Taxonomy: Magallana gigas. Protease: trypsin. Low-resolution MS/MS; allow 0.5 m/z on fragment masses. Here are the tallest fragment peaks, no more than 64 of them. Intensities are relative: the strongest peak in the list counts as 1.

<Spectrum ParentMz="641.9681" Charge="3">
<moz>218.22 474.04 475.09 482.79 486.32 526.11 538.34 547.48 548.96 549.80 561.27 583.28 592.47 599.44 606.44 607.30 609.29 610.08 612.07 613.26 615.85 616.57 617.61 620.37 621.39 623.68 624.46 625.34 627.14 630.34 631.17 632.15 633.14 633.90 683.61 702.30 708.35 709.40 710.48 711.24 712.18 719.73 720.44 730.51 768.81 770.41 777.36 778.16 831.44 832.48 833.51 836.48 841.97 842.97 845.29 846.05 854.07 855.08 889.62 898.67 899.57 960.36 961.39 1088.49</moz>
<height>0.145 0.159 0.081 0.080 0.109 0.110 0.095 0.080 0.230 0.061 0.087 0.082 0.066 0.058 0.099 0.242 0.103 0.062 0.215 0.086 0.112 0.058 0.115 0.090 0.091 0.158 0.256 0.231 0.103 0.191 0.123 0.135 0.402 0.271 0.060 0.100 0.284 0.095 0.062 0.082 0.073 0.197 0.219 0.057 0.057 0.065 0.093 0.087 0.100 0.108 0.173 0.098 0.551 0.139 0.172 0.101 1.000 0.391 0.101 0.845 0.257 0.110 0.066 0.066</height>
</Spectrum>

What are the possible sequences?
KLEDSEEEQKFNNDAK (confidence 0.99)

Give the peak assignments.
y2+	218.22
y5+	561.27
y6+	708.35
y7+	836.48
y8++	482.79
y9++	547.48
y10++	612.07
y12++	719.73
y13++	777.36
y14++	841.97
y15++	898.67
y15+++	599.44
b4+	486.32
b6+	702.30
b7+	831.44
b8+	960.36
b9+	1088.49
b14++	854.07
b12-H2O++	730.51
b15++ or y15-H2O++	889.62
y6+ M+1	709.40
b8+ M+1	961.39

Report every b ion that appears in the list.
b4, b6, b7, b8, b9 and b14.

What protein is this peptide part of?
Spectrin beta chain, brain 4 (A0A8W8I7X5), residues 1176 to 1191 (other genes whose proteins hold it: 1).

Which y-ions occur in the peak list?
y2, y5, y6, y7, y8, y9, y10, y12, y13, y14 and y15.

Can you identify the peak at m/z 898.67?
The peak at m/z 898.67 comes from y15++, that is, the last 15 residues (LEDSEEEQKFNNDAK), charge 2+.